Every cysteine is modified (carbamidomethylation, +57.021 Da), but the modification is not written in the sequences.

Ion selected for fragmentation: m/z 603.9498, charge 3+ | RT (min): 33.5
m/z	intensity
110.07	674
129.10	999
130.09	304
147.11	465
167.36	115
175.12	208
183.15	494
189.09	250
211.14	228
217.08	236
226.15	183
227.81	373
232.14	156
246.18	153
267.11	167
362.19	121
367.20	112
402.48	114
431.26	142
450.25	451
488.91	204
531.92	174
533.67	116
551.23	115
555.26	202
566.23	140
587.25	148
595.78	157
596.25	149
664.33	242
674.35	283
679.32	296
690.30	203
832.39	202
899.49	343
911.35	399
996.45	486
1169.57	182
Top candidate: TDEHGNQEPKQDANVK [very likely]
Mods: none
Formula: C73H116N24O30
Precursor error: -0.7 ppm
Cleavages seen: 7 of 15
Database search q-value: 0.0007
Protein: Zinc finger protein 281 (Znf281, Q99LI5)
Residues: 202-217
Organism: Mus musculus
Order not shown by the fragments: T1-D2, E3-H4, G5-E8, P9-K10, Q11-D12, A13-N14
Ion assignments:
110.07	674	immonium H
129.10	999	y1-18
130.09	304	y1-17
147.11	465	y1
167.36	115	none
175.12	208	none
183.15	494	none
189.09	250	a2
211.14	228	none
217.08	236	b2
226.15	183	int. PK
227.81	373	none
232.14	156	none
246.18	153	y2
267.11	167	int. EH
362.19	121	none
367.20	112	none
402.48	114	none
431.26	142	y4
450.25	451	y8^2+
488.91	204	none
531.92	174	none
533.67	116	none
551.23	115	none
555.26	202	none
566.23	140	none
587.25	148	none
595.78	157	none
596.25	149	none
664.33	242	y12^2+
674.35	283	y6
679.32	296	none
690.30	203	b12^2+
832.39	202	none
899.49	343	y8
911.35	399	b8
996.45	486	none
1169.57	182	none

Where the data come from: This one is from Mus musculus. The digest was prepared with trypsin. How were the spectra acquired? On Orbitrap Exploris 480, using HCD.